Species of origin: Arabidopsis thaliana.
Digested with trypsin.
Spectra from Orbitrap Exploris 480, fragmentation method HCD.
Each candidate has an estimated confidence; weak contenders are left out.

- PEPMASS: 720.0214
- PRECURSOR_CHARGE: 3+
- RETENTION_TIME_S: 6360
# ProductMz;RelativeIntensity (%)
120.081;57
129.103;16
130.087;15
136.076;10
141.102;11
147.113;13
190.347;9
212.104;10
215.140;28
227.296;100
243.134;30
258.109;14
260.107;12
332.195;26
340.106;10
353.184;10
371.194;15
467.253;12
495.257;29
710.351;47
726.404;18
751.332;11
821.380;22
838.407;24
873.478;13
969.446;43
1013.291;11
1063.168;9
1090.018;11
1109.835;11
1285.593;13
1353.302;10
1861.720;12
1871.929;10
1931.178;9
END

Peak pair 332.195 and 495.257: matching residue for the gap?
The match is tyrosine (Y): gap 163.062, residue mass 163.063.

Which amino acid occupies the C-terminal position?
K, that is, lysine.

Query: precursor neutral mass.
That works out to 2157.042 Da: (m/z − 1.00728) × 3.

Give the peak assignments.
{"y1": 147.113, "y3": 332.195, "y4": 495.257, "y6": 710.351, "y7": 838.407, "y8": 969.446, "y11": 1285.593, "b2": 243.134, "b6": 726.404, "b7": 873.478, "y1-H2O": 129.103, "y1-NH3": 130.087, "y7-NH3": 821.380, "b4-H2O": 467.253, "a2": 215.140, "EQ internal": 258.109, "QM internal": 260.107, "LEQ-H2O internal": 353.184, "LEQ internal": 371.194, "Imm-F": 120.081, "Imm-Y": 136.076}

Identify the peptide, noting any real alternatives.
ELLEQLFSTQMQSQYGQK
Assignment confidence: 99%

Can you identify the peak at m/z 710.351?
Ion: y6. m/z: 710.351. Corresponds to the last 6 residues (SQYGQK), charge 1+.

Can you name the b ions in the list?
b2, b6 and b7.

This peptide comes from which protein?
GYF domain-containing protein (At1g27430, F4HSW8), residues 913 to 930; it is shared, with other genes numbering 4.

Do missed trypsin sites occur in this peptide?
No, none.